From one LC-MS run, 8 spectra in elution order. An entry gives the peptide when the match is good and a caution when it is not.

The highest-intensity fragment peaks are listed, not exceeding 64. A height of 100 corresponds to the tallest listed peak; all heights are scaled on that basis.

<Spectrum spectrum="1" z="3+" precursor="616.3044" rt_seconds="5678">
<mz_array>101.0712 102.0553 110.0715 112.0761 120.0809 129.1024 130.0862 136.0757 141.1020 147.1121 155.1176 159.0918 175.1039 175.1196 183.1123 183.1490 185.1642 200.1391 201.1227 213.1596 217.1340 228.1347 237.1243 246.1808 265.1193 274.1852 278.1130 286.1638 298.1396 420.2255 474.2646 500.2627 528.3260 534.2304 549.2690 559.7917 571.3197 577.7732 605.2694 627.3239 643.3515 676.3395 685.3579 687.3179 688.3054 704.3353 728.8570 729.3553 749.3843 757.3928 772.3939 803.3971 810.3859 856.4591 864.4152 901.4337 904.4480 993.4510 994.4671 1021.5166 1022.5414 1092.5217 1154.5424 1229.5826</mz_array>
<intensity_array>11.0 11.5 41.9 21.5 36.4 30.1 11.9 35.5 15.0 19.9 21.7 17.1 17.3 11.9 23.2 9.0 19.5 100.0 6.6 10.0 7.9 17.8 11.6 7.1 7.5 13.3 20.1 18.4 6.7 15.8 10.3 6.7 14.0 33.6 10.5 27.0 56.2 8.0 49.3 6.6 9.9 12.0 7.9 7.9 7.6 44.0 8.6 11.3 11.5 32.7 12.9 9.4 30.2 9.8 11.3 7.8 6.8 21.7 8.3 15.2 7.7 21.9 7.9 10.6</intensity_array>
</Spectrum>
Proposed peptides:
1. NIYNIHVEDSLEC[Propionamide]VK (probable)
Calculated monoisotopic mass: 1845.8931 Da
Neutral mass: 1845.891 Da
Peak assignments: 102.0553 is imm(E), 110.0715 is imm(H), 129.1024 is y1-H2O, 130.0862 is y1-NH3, 136.0757 is imm(Y), 147.1121 is y1, 200.1391 is a2, 228.1347 is b2, 246.1808 is y2, 420.2255 is y3, 549.2690 is y4, 728.8570 is y12++, 729.3553 is y12++ iso1, 749.3843 is y6, 810.3859 is y13++, 864.4152 is y7, 993.4510 is y8, 1092.5217 is y9, 1229.5826 is y10

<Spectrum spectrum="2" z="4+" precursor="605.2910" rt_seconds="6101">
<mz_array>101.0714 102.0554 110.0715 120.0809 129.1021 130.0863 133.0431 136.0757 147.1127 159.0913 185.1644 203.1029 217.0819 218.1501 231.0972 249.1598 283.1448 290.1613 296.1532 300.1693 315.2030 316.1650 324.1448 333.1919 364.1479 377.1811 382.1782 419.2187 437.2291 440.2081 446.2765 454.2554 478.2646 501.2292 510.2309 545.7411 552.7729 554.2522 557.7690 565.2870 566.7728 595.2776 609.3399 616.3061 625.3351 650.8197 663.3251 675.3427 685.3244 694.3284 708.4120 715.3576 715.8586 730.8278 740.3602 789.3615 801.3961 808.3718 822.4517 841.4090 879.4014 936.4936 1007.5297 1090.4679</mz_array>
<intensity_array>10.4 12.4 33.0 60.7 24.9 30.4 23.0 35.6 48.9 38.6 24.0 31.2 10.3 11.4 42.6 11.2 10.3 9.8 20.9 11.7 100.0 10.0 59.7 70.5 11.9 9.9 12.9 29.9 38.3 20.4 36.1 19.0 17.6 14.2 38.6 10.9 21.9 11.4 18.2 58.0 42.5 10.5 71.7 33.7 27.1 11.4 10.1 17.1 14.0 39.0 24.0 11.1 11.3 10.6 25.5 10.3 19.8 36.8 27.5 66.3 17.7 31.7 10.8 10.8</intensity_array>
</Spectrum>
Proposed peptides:
1. TEALN[Deamidated]HHNTLVC[Carbamidomethyl]SVTDFYPAK (possible)
2. TEALNHHN[Deamidated]TLVC[Carbamidomethyl]SVTDFYPAK (unlikely)
Neutral mass: 2417.135 Da
Peak assignments (best match): 102.0554 is imm(E), 110.0715 is imm(H), 120.0809 is imm(F), 129.1021 is y1-H2O, 130.0863 is y1-NH3, 133.0431 is imm(C(cam)), 136.0757 is imm(Y), 147.1127 is y1, 203.1029 is a2, 217.0819 is int TD, 218.1501 is y2, 231.0972 is b2, 315.2030 is y3, 364.1479 is int TDF, 478.2646 is y4, 501.2292 is b9-H2O++, 510.2309 is b9++, 557.7690 is b10-H2O++, 566.7728 is b10++, 616.3061 is b11++, 625.3351 is y5, 730.8278 is b13-H2O++, 740.3602 is y6, 841.4090 is y7

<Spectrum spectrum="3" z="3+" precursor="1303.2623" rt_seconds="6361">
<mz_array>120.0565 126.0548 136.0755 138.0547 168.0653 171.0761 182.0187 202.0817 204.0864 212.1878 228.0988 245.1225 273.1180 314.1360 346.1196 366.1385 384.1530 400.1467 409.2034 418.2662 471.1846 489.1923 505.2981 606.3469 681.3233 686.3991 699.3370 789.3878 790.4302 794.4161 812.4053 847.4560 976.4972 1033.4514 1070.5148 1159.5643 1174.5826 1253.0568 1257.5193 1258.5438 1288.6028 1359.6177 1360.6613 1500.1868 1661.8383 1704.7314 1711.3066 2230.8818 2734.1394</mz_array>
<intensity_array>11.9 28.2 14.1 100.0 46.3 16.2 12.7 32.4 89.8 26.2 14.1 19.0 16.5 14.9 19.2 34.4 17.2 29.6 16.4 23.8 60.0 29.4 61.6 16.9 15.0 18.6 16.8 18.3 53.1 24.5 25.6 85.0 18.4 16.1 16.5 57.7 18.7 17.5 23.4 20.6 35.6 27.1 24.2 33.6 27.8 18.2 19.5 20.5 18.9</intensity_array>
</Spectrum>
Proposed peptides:
1. SGGASEPLLPHQPSLETQLYC[Carbamidomethyl]GQAEGGS[Phospho]EGPSTSGTLK (probable)
Calculated monoisotopic mass: 3906.7619 Da
Neutral mass: 3906.765 Da
Peak assignments: 136.0755 is imm(Y), 202.0817 is b3, 245.1225 is a4, 273.1180 is b4, 314.1360 is int SEP, 346.1196 is int C[Carbamidomethyl]GQ, 418.2662 is y4, 471.1846 is b6-H2O, 489.1923 is b6, 505.2981 is y5, 606.3469 is y6, 681.3233 is b8-H2O, 686.3991 is int PLLPHQ, 699.3370 is b8, 790.4302 is y8, 794.4161 is b9-H2O, 812.4053 is b9, 847.4560 is y9, 976.4972 is y10, 1159.5643 is y13-H3PO4, 1174.5826 is b12, 1257.5193 is y13, 1288.6028 is y14-H3PO4, 1359.6177 is y15-H3PO4, 1500.1868 is y28++, 1704.7314 is y18-H3PO4, 2734.1394 is y26

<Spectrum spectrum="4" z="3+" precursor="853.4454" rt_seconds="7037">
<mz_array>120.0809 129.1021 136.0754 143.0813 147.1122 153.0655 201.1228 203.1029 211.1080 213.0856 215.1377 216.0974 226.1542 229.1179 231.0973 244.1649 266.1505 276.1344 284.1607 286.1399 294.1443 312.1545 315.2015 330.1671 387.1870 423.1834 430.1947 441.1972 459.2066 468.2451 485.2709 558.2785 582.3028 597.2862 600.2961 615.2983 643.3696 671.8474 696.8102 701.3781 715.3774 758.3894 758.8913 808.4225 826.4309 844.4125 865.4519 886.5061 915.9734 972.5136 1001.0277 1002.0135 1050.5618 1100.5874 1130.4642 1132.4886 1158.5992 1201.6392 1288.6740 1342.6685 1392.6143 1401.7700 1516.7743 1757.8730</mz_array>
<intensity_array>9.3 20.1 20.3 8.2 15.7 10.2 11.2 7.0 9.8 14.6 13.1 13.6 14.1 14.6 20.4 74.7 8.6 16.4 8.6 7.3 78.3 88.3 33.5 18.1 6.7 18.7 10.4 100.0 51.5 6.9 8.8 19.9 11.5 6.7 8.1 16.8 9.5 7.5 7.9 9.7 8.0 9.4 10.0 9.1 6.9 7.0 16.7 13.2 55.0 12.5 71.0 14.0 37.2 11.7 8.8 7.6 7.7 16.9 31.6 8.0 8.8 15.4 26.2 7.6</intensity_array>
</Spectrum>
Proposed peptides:
1. [Formyl]-ISTEVGITNVDLSTVDKDQSIAPK (probable)
Calculated monoisotopic mass: 2557.3123 Da
Neutral mass: 2557.314 Da
Peak assignments: 129.1021 is y1-H2O, 147.1122 is y1, 201.1228 is a2, 203.1029 is int TE-CO, 211.1080 is b2-H2O, 213.0856 is int TE-H2O, 215.1377 is int IT, 216.0974 is int TN, 226.1542 is y2-H2O, 229.1179 is b2, 231.0973 is int TE, 244.1649 is y2, 286.1399 is int EVG, 312.1545 is b3-H2O, 315.2015 is y3, 330.1671 is b3, 387.1870 is int TEVG, 430.1947 is int TNVD, 441.1972 is b4-H2O, 459.2066 is b4, 558.2785 is b5, 597.2862 is b6-H2O, 615.2983 is b6, 643.3696 is y6, 701.3781 is y13++, 758.3894 is y7, 758.8913 is y14++, 808.4225 is y15++, 865.4519 is y16++, 886.5061 is y8, 915.9734 is y17++, 972.5136 is y18++, 1001.0277 is y19++, 1050.5618 is y20++, 1100.5874 is y10, 1201.6392 is y11, 1288.6740 is y12, 1401.7700 is y13, 1516.7743 is y14

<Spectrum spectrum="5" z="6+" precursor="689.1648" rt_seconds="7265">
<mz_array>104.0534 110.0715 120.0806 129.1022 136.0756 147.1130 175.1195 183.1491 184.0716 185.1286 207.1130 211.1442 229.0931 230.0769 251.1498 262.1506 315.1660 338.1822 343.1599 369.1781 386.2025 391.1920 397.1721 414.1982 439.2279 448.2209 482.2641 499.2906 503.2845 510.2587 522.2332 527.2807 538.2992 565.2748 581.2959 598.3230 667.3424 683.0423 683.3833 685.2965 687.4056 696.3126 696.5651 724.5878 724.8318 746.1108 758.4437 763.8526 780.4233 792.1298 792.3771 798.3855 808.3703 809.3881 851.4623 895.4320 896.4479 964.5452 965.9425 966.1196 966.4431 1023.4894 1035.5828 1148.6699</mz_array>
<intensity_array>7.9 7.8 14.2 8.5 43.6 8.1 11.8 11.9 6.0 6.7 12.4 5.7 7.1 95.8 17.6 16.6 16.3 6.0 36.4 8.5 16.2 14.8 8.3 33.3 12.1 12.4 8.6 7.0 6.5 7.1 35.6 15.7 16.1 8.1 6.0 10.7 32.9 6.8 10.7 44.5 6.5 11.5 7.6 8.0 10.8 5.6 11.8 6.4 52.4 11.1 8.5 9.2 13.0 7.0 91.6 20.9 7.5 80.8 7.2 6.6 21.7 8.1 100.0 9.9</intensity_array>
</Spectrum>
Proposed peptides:
1. LHGEQMASYFGHSVAVTDVN[Deamidated]GDGRHDLLVGAPLYMESR (probable)
Calculated monoisotopic mass: 4128.9422 Da
Neutral mass: 4128.945 Da
Peak assignments: 104.0534 is imm(M), 110.0715 is imm(H), 120.0806 is imm(F), 136.0756 is imm(Y), 175.1195 is y1, 230.0769 is int GDG, 251.1498 is b2, 262.1506 is y2, 391.1920 is y3, 448.2209 is y7++, 522.2332 is y4, 565.2748 is b5, 685.2965 is y5, 696.3126 is b6, 763.8526 is b14-H2O++, 798.3855 is y6, 808.3703 is b15++, 895.4320 is y7, 965.9425 is b18++, 1023.4894 is y9

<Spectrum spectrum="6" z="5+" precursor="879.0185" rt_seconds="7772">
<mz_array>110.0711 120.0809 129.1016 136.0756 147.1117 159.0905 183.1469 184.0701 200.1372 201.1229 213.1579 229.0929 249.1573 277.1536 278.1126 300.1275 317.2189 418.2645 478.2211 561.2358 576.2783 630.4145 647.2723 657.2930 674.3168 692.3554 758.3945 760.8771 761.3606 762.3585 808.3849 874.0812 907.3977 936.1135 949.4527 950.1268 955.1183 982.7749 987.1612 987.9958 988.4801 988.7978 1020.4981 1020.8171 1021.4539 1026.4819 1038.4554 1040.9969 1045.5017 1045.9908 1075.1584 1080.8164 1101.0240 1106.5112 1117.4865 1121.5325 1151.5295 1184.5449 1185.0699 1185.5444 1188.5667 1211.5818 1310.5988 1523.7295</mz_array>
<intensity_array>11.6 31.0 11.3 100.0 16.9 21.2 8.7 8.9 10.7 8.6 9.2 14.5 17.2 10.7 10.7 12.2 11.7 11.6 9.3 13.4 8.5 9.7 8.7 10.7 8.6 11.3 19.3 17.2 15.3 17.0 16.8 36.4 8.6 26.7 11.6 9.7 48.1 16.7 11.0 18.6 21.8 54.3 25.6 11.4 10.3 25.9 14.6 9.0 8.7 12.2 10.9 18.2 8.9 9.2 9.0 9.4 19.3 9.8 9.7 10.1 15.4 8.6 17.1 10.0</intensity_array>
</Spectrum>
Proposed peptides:
1. NNANFLSYNIYLTGWDESQAN[Deamidated]HFAVHHDEEKDVITGLK (probable)
2. NNANFLSYNIYLTGWDESQ[Deamidated]ANHFAVHHDEEKDVITGLK (unlikely)
Calculated monoisotopic mass: 4390.0567 Da
Neutral mass: 4390.056 Da
Peak assignments (best match): 110.0711 is imm(H), 120.0809 is imm(F), 129.1016 is y1-H2O, 136.0756 is imm(Y), 147.1117 is y1, 159.0905 is imm(W), 201.1229 is y4-NH3++, 213.1579 is int VI, 229.0929 is b2, 249.1573 is int IY-CO, 277.1536 is int IY, 278.1126 is int YN, 300.1275 is b3, 317.2189 is y3, 418.2645 is y4, 561.2358 is b5, 630.4145 is y6, 657.2930 is b6-NH3, 674.3168 is b6, 692.3554 is y12++, 760.8771 is y13++, 761.3606 is b7, 874.0812 is y23+++, 907.3977 is b8-NH3, 936.1135 is y24+++, 955.1183 is y25+++, 987.9958 is y17++, 988.7978 is y26+++, 1021.4539 is b9-NH3, 1026.4819 is y27+++, 1038.4554 is b9, 1045.5017 is y18++, 1080.8164 is y28+++, 1151.5295 is b10, 1188.5667 is y21++, 1310.5988 is y23++

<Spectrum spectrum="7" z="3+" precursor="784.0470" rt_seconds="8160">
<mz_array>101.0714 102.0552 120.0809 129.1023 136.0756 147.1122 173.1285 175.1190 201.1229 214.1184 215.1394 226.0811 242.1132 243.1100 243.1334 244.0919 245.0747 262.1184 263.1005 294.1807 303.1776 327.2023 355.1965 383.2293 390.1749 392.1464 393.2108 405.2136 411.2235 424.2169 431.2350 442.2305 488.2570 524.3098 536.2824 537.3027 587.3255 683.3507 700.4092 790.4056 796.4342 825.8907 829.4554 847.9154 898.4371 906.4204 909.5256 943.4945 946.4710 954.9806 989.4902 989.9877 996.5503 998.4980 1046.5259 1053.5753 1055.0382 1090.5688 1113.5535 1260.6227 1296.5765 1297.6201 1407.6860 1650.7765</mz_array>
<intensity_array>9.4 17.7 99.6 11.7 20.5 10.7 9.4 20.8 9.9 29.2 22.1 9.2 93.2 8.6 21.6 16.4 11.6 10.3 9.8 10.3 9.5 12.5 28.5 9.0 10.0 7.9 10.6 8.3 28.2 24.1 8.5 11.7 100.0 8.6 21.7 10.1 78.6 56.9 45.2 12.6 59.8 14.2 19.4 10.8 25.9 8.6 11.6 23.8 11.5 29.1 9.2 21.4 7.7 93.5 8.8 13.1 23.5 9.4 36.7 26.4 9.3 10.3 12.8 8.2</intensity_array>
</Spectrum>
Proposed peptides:
1. ELLNSGYEFDEGSIIFNQFK (confident)
Calculated monoisotopic mass: 2349.1165 Da
Neutral mass: 2349.119 Da
Peptide ends: one end was not made by the enzyme
Peak assignments: 101.0714 is imm(Q), 102.0552 is a1, 120.0809 is imm(F), 129.1023 is y1-H2O, 136.0756 is imm(Y), 147.1122 is y1, 215.1394 is a2, 243.1334 is b2, 294.1807 is y2, 390.1749 is int FNQ, 392.1464 is int EFD, 405.2136 is y3-NH3, 536.2824 is y4, 683.3507 is y5, 796.4342 is y6, 906.4204 is b8, 909.5256 is y7, 996.5503 is y8, 1053.5753 is y9

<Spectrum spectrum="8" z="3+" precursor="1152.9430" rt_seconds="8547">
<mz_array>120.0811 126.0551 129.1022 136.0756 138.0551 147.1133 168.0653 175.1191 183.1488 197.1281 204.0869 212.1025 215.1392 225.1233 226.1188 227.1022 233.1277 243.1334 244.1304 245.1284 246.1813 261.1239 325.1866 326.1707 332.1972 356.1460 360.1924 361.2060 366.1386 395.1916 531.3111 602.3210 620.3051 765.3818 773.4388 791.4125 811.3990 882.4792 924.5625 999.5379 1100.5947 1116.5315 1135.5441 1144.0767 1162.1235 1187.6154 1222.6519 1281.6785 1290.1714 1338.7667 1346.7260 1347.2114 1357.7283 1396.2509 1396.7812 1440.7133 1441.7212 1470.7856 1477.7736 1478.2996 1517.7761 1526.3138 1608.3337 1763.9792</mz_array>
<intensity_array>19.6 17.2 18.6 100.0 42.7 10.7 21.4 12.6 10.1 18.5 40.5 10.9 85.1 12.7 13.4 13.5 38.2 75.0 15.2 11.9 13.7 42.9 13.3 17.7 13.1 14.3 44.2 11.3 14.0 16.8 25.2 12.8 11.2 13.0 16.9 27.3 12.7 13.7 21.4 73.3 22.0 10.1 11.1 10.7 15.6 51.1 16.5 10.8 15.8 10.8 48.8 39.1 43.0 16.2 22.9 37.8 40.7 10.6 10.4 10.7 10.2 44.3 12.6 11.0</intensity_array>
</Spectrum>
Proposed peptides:
1. EIYPYVIQELRPT[Formyl]LNELGISTPEELGLDKV (likely)
Neutral mass: 3455.807 Da
Peak assignments: 136.0756 is imm(Y), 215.1392 is a2, 225.1233 is b2-H2O, 227.1022 is int PT[Formyl], 233.1277 is int YP-CO, 243.1334 is b2, 244.1304 is int DK, 246.1813 is y2, 261.1239 is int YP, 356.1460 is int PEE, 360.1924 is int PYV, 361.2060 is y3, 531.3111 is y5, 765.3818 is b6, 773.4388 is y7, 791.4125 is y15-H2O++, 999.5379 is y9, 1100.5947 is y10, 1187.6154 is y11, 1281.6785 is y23-NH3++, 1290.1714 is y23++, 1346.7260 is y24++, 1357.7283 is y13, 1396.2509 is y25++, 1470.7856 is y14, 1477.7736 is y26++, 1517.7761 is y27-NH3++, 1526.3138 is y27++

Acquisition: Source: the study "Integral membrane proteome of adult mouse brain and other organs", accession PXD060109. The sample was prepared from Mus musculus. Sample conditions: genotype: wild type; material: spleen; extract: integral membrane fraction (carbonate-extracted); time: adult. The protease used was trypsin.